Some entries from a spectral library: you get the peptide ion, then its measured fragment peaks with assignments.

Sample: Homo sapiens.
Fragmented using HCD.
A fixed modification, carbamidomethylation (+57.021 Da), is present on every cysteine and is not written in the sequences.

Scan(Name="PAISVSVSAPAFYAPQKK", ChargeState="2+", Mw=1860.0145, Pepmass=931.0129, msms=[(129.102, 8, "y1-H2O"), (141.101, 18, "a2"), (169.096, 80, "b2"), (175.118, 15), (183.148, 17), (226.117, 18, "int PQ"), (256.127, 18, "int SAP"), (266.148, 18), (282.180, 47, "b3"), (337.186, 57), (351.201, 36, "b4-H2O"), (354.211, 23, "int PQK"), (369.213, 41, "b4"), (440.283, 18, "a5"), (450.270, 43, "b5-H2O"), (465.241, 25), (468.279, 16, "b5"), (500.317, 99, "y4"), (519.290, 27), (537.299, 23, "b6-H2O"), (555.310, 17, "b6"), (565.297, 14), (571.352, 27, "y5"), (636.363, 9, "b7-H2O"), (711.870, 13), (726.376, 28), (734.416, 17, "y6"), (748.876, 17), (749.378, 22), (922.507, 8), (933.503, 59), (1001.857, 14), (1049.573, 100, "y9"), (1120.604, 41, "y10"), (1207.638, 100, "y11"), (1306.706, 21, "y12"), (1307.698, 30, "y12 iso1"), (1393.741, 85, "y13"), (1492.804, 19, "y14"), (1579.838, 20, "y15")])
Chance of being right: 99%

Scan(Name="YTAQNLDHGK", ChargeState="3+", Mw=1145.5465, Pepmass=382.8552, msms=[(110.071, 5, "Imm-H"), (119.049, 11), (120.081, 6), (129.102, 9, "y1-H2O"), (136.076, 100, "Imm-Y"), (145.097, 13, "int TA-CO"), (147.113, 5, "y1"), (173.092, 9, "int TA"), (183.076, 13), (185.165, 13), (186.087, 5), (192.102, 51), (195.088, 5, "int HG"), (200.103, 18, "int AQ"), (203.052, 10), (204.134, 12, "y2"), (227.103, 6), (237.123, 33, "a2"), (253.093, 6, "int DH"), (265.118, 14, "b2"), (323.182, 5, "y3-H2O"), (341.193, 20, "y3"), (374.240, 5), (397.695, 5, "y7-NH3 2+"), (404.262, 5), (424.208, 5), (435.198, 10), (441.723, 9, "y8 2+"), (456.220, 21, "y4"), (485.274, 5), (492.247, 10, "y9 2+"), (503.283, 6), (550.225, 25), (569.304, 9, "y5"), (647.283, 6), (683.347, 32, "y6"), (745.387, 7), (746.389, 10), (794.382, 8, "y7-NH3"), (811.410, 6, "y7")])
Chance of being right: 99%